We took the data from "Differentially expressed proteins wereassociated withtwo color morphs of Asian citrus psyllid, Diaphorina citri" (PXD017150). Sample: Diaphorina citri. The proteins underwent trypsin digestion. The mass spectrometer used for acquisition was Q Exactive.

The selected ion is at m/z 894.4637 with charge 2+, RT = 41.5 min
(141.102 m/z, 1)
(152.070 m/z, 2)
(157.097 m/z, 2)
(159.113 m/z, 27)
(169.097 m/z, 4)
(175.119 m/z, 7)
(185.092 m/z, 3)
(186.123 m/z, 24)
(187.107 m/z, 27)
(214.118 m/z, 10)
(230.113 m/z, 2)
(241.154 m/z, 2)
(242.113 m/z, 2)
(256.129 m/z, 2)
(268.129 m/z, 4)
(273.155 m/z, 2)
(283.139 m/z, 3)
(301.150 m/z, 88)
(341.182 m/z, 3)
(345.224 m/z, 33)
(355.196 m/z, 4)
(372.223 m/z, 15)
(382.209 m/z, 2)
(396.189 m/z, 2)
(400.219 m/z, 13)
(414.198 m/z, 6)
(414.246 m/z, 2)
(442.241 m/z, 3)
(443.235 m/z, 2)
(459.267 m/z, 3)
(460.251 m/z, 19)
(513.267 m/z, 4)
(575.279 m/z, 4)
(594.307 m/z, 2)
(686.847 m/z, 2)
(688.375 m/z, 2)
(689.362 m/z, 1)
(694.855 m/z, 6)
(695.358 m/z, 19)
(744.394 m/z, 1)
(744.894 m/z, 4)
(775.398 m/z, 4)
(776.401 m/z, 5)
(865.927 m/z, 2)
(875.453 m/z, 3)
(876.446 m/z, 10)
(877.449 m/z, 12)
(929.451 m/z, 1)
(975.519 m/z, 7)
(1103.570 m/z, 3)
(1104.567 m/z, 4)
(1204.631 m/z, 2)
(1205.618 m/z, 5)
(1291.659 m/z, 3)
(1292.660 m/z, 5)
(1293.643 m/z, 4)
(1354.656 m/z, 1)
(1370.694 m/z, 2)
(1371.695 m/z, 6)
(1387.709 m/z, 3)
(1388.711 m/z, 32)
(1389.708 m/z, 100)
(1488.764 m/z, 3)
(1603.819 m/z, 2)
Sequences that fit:
1. SVNVPSTQVTSIDN[Deamidated]GLR, probability 0.98
PTMs: deamidation on N14
Precursor error: +3.8 ppm
Explained intensity: 65%
Cleavages seen: 14 of 16
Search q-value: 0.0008
From protein: Mitochondrial-processing peptidase subunit beta-like (LOC103504947, A0A1S4ET77)
Position in protein: 40-56
Taxon: Diaphorina citri
Measured neutral mass: 1786.913 Da
Order not shown by the fragments: S1-V2, G15-L16
Peak assignments: internal PS-CO = 157.097 | a2 = 159.113 | b2-H2O = 169.097 | y1 = 175.119 | internal PS = 185.092 | internal VN-CO = 186.123 | b2 = 187.107 | internal VN = 214.118 | internal TQ = 230.113 | a3 = 273.155 | b3-H2O = 283.139 | b3 = 301.150 | y3 = 345.224 | a4 = 372.223 | b4-H2O = 382.209 | b4 = 400.219 | internal PSTQ = 414.198 | y4-H2O = 442.241 | y4 = 460.251 | internal PSTQV = 513.267 | y5 = 575.279 | y11-NH3^2 = 594.307 | y6 = 688.375 | y13^2 = 694.855 | y14^2 = 744.394 | y7 = 775.398 | y8 = 876.446 | y9 = 975.519 | y10 = 1103.570 | y10 iso1 = 1104.567 | y11 = 1204.631 | y12 = 1291.659 | y13-H2O = 1370.694 | y13-NH3 = 1371.695 | y13 = 1388.711